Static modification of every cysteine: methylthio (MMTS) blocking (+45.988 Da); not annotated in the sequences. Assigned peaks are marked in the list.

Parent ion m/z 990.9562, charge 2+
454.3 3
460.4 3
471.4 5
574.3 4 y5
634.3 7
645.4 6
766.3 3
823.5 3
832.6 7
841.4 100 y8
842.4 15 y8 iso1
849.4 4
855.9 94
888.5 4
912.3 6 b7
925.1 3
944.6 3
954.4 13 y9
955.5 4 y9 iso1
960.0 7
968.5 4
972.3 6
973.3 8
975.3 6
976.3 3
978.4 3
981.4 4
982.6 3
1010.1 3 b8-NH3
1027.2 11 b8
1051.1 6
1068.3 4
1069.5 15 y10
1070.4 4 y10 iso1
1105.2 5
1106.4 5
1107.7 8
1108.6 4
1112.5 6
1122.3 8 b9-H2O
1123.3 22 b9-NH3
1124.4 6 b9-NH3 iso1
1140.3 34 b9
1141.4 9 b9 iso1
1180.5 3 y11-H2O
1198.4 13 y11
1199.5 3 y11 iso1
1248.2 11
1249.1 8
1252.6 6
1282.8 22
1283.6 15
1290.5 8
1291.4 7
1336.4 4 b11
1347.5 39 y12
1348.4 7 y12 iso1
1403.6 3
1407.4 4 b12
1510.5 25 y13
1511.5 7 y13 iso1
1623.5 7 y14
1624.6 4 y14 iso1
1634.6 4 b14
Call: NNELYCEDIPVANLAEK
Confidence in the match: very high
PTMs: only the fixed ones
Elemental formula: C84H133N21O30S2
Calculated monoisotopic mass: 1979.8969 Da
Precursor error: +0.5 ppm
Share of listed intensity explained: 55%
Source protein: Diaminopimelate decarboxylase (BEMITA_LOCUS2008, A0A9N9ZZA0)
Location: 15-31
Protein's organism: Bemisia tabaci

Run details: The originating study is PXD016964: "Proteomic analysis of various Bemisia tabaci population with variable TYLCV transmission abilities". This sample is of Bemisia tabaci origin. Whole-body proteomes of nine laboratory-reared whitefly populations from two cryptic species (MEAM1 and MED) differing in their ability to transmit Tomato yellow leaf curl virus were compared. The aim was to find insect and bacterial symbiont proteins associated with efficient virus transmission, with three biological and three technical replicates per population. Sample details: material: whole adult insects; medium: cotton seedlings. Peptides were generated by digestion with trypsin. For these measurements the instrument was LTQ Orbitrap Velos. MS2 resolution: low (0.5 m/z tolerance).